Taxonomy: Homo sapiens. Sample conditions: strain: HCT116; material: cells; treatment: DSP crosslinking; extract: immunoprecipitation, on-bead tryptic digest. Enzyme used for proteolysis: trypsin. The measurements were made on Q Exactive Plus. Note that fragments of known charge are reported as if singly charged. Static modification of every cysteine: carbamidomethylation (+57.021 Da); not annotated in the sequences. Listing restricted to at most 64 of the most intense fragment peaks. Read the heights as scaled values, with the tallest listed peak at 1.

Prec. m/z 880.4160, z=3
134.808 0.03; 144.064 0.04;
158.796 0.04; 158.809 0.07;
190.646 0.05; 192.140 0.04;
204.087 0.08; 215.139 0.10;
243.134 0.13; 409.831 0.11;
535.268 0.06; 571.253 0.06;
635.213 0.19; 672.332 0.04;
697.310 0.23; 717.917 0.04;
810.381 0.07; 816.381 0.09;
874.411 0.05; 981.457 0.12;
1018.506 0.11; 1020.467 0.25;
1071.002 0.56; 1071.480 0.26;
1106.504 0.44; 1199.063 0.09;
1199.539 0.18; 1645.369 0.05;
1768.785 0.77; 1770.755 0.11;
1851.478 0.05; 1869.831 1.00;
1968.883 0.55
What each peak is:
697.310 y7
810.381 y8
981.457 y11
571.253 y12++
1768.785 y18
1869.831 y19
1968.883 y20
1020.467 y21++
1071.002 y22++
1106.504 y23++
1199.063 y25++
243.134 b2
215.139 a2
874.411 p-H2O+++
Proposed sequence: LEGQATAVTPNKNSSCGGGISSSSSSR
Match confidence: fairly confident, 90%
Chemical formula: C103H175N35O44S | Mass error: +0.3 ppm | Matched intensity: 73% | Backbone bonds with an ion: 11 of 26 | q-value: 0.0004 | Organism: Homo sapiens | Neutral mass: 2638.226 Da | Stretches of unproven order: L1-E2, G3-Q4, P10-S15, S21-R27